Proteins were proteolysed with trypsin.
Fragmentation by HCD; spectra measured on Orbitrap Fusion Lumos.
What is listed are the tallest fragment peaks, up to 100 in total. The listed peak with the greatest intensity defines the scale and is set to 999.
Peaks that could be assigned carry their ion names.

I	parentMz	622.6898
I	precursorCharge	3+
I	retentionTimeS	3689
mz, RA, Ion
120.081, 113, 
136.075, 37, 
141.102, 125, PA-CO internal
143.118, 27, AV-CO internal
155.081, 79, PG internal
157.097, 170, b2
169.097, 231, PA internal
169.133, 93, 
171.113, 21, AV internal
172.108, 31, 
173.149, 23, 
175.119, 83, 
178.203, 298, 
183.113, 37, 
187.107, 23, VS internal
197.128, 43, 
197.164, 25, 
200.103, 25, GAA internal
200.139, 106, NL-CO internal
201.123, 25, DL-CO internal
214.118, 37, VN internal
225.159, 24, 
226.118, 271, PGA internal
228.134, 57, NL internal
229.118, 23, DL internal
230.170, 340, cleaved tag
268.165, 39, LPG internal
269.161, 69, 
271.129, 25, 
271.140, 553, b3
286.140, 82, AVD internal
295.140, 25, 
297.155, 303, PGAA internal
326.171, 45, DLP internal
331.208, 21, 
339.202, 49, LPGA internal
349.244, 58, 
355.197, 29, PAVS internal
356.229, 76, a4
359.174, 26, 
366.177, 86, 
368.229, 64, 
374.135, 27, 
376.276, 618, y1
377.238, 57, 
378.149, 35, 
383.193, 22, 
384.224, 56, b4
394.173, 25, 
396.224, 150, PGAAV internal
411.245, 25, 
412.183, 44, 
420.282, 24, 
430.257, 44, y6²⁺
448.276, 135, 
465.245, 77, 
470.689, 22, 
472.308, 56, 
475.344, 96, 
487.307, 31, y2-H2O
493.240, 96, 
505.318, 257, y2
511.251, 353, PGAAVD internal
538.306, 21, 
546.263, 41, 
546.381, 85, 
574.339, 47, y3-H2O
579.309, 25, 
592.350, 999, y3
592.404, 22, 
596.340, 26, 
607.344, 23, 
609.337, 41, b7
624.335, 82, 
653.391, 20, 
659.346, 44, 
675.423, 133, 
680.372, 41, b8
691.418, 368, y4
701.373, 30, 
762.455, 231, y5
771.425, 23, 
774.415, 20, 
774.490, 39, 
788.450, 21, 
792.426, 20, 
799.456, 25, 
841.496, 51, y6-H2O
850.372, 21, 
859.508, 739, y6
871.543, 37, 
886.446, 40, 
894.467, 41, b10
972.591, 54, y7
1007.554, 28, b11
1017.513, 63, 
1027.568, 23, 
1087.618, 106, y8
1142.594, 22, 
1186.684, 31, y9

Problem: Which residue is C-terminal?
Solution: Lysine (K)

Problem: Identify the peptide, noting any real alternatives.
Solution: GVNLPGAAVDLPAVSEK[TMT6plex] [0.99]

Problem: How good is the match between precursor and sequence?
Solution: Error in ppm: +0.8 (calculated m/z 622.6893).

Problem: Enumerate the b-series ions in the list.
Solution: b2, b3, b4, b7, b8, b10 and b11.